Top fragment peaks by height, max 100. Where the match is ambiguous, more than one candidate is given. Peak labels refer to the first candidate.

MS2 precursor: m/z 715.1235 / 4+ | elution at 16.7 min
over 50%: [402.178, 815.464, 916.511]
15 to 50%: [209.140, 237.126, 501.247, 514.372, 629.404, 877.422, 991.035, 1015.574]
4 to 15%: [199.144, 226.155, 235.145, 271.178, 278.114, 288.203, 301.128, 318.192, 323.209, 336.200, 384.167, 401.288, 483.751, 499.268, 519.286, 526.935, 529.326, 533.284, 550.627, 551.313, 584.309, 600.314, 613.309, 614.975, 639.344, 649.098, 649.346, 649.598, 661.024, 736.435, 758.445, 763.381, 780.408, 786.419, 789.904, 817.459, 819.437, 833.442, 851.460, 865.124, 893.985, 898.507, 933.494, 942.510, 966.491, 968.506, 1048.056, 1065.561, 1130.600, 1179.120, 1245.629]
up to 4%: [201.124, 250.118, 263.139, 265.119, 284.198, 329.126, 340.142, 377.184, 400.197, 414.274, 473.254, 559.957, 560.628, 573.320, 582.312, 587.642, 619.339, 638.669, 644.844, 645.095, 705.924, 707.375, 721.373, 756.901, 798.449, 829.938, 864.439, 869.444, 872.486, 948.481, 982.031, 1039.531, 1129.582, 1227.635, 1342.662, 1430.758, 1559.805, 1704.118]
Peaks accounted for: 199.14 [VV internal], 201.12 [VT internal], 226.16 [PK internal], 235.15 [VY-28 internal], 237.13 [a2], 250.12 [YN-28 internal], 263.14 [VY internal], 265.12 [b2], 271.18 [y2-17], 278.11 [YN internal], 288.20 [y2], 301.13 [YH internal], 323.21 [PPK internal], 377.18 [VYN internal], 384.17 [b3-18], 400.20 [YHV internal], 401.29 [y3], 402.18 [b3], 473.25 [a4], 499.27 [YHVV internal], 501.25 [b4], 514.37 [y4], 582.31 [b5-18], 600.31 [b5], 614.98 [b16^3], 629.40 [y5], 649.10 [y23^4], 649.35 [y23^4+i], 649.60 [y23^4+2i], 661.02 [y18^3], 707.38 [y13-17^2], 758.45 [y6], 763.38 [b6], 780.41 [y14^2], 786.42 [y21^3], 798.45 [y7-17], 815.46 [y7], 819.44 [y22^3], 829.94 [y15^2], 864.44 [b15^2], 865.12 [y23^3], 877.42 [b7], 893.99 [y16^2], 898.51 [y8-18], 916.51 [y8], 933.49 [y17-18^2], 942.51 [y17^2], 982.03 [y18-18^2], 991.04 [y18^2], 1015.57 [y9], 1039.53 [y19-17^2], 1048.06 [y19^2], 1129.58 [y20^2], 1130.60 [y10], 1179.12 [y21^2], 1227.64 [y11-18], 1245.63 [y11], 1430.76 [y13], 1559.81 [y14]
Possible peptides:
1) TYHVVYNPPKVEGKDDVTGEDLIIR: 99%
Calculated mass: 2856.4658 Da; Error: -0.3 ppm; Explained intensity: 77%; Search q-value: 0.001; Measured neutral mass: 2856.465 Da

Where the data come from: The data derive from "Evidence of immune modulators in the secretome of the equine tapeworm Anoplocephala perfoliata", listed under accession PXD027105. The sample: organism: Anoplocephala perfoliata; material: excretory-secretory products (culture supernatant of adult worms); medium: supplemented DMEM; time: 5 h in vitro maintenance. Protease used: trypsin. Tandem mass spectra were obtained on Q Exactive HF.